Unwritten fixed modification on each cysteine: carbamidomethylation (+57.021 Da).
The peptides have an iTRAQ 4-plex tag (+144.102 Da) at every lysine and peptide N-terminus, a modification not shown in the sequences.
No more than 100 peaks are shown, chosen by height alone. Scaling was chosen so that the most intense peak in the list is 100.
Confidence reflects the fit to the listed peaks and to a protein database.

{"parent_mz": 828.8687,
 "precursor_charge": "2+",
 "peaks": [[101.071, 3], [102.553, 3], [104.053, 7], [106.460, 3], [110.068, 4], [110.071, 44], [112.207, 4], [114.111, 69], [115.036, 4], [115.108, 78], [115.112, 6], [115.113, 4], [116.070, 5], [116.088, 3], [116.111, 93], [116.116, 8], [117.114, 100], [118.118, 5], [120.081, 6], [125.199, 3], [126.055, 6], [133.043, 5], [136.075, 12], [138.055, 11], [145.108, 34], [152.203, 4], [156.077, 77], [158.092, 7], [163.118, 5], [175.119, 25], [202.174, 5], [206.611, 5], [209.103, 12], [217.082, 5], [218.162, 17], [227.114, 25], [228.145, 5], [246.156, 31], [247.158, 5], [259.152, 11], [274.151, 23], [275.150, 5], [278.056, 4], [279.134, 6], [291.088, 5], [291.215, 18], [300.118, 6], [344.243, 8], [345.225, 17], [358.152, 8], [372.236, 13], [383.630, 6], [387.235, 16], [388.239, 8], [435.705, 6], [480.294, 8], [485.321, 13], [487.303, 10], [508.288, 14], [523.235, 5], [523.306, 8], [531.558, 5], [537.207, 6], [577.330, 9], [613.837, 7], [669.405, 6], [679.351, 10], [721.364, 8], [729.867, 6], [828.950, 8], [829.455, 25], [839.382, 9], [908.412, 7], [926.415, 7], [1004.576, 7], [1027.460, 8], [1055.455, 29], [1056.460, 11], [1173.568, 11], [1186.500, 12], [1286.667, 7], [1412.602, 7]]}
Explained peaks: [(156.077, "y1 +H"), (227.114, "y2 +A"), (358.152, "y3 +M"), (246.156, "b1 +T"), (345.225, "b2 +V"), (508.288, "b3 +Y"), (679.351, "b6 +GGG"), (839.382, "b7 +C"), (926.415, "b8 +S"), (1055.455, "b9 +E"), (1186.500, "b10 +M"), (209.103, "y2-H2O"), (908.412, "b8-H2O"), (1412.602, "b12-H2O"), (218.162, "a1"), (480.294, "a3"), (1027.460, "a9"), (217.082, "int SE"), (104.053, "imm M"), (110.071, "imm H"), (133.043, "imm C(cam)"), (136.075, "imm Y"), (145.108, "cleaved tag"), (114.111, "tag reporter"), (115.108, "tag reporter"), (115.112, "tag reporter"), (115.113, "tag reporter"), (116.111, "tag reporter"), (116.116, "tag reporter"), (117.114, "tag reporter"), (118.118, "tag reporter M+1"), (247.158, "b1 M+1"), (1056.460, "b9 M+1")]
Possible identities:
#1 TVYGGGCSEMLMAH (confidence 99%)
Modified residues: only the fixed ones | Calculated monoisotopic mass: 1655.7228 Da | Matched intensity: 67% | Bonds covered: 11 of 13 | Protein: T-complex protein 1 subunit beta (Cct2, P80314) | Taxon: Mus musculus | Neutral mass: 1655.723 Da | Peptide ends: one end was not made by the enzyme | Residues the ladder does not order: none

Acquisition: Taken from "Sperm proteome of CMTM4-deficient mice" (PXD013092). Taxon: Mus musculus. Conditions of this sample: material: sperm; itraq mix: Cmtm4 knockout and wild type. Digestion enzyme: trypsin. Spectra from Q Exactive.